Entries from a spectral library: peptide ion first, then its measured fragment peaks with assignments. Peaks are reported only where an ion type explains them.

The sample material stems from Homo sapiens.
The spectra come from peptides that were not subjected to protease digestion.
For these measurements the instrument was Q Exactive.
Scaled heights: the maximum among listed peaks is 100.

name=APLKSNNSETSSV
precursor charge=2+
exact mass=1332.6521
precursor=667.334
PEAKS
• 141.102,13 <a2>
• 147.076,6 <SS-28 internal>
• 169.097,22 <b2>
• 171.077,7 <TS-18 internal>
• 175.071,24 <SS internal>
• 187.108,10 <y2-18>
• 189.087,5 <TS internal>
• 205.118,71 <y2>
• 274.140,7 <y3-18>
• 282.181,14 <b3>
• 292.150,14 <y3>
• 339.239,7 <PLK internal>
• 393.198,8 <y4>
• 397.713,6 <b8-18^2>
• 406.715,6 <b8^2>
• 410.276,7 <b4>
• 611.352,6 <b6>
• 725.396,21 <b7>
• 795.397,5 <b8-17>
• 812.425,20 <b8>
• 913.471,11 <a9>
• 923.452,37 <b9-18>
• 941.466,100 <b9>
• 1024.506,50 <b10-18>
• 1025.497,23 <b10-17>
• 1042.515,87 <b10>
• 1052.482,15 <y10>
• 1111.528,63 <b11-18>
• 1129.546,49 <b11>
• 1165.574,10 <y11>
• 1198.565,33 <b12-18>
• 1216.580,11 <b12>
• 1262.617,15 <y12>
Certainty: 99%

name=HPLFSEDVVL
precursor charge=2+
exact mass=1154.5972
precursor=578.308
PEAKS
• 132.102,31 <y1>
• 231.170,21 <y2>
• 235.119,11 <b2>
• 314.098,3 <SED-18 internal>
• 332.108,7 <SED internal>
• 479.173,7 <FSED internal>
• 495.274,5 <b4>
• 689.311,8 <PLFSED internal>
• 711.344,7 <b6>
• 808.360,44 <b7-18>
• 826.368,93 <b7>
• 907.424,25 <b8-18>
• 925.441,100 <b8>
• 996.519,5 <a9>
• 1024.507,13 <b9>
Certainty: 99%

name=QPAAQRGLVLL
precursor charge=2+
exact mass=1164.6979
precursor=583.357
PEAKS
• 132.102,7 <y1>
• 208.108,12 <b2-18>
• 213.160,3 <LV internal>
• 245.186,17 <y2>
• 692.347,23 <b7-17>
• 798.518,5 <y7>
• 805.431,50 <b8-17>
• 869.557,6 <y8>
• 903.519,19 <b9-18>
• 904.500,100 <b9-17>
• 921.527,4 <b9>
• 940.593,35 <y9>
• 1016.598,20 <b10-18>
• 1017.586,24 <b10-17>
• 1034.610,15 <b10>
• 1037.640,5 <y10>
Certainty: 99%

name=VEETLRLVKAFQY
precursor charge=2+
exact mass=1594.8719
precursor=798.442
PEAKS
• 120.080,18 <F immonium>
• 136.075,20 <Y immonium>
• 201.124,17 <a2>
• 229.119,22 <b2>
• 292.129,19 <y2-18>
• 293.113,17 <y2-17>
• 310.140,26 <y2>
• 570.345,16 <b10^2>
• 656.344,14 <y5>
• 728.396,15 <b6>
• 841.483,11 <b7>
• 912.557,22 <a8>
• 940.549,100 <b8>
• 1068.647,71 <b9>
• 1139.690,28 <b10>
• 1286.744,77 <b11>
Certainty: 99%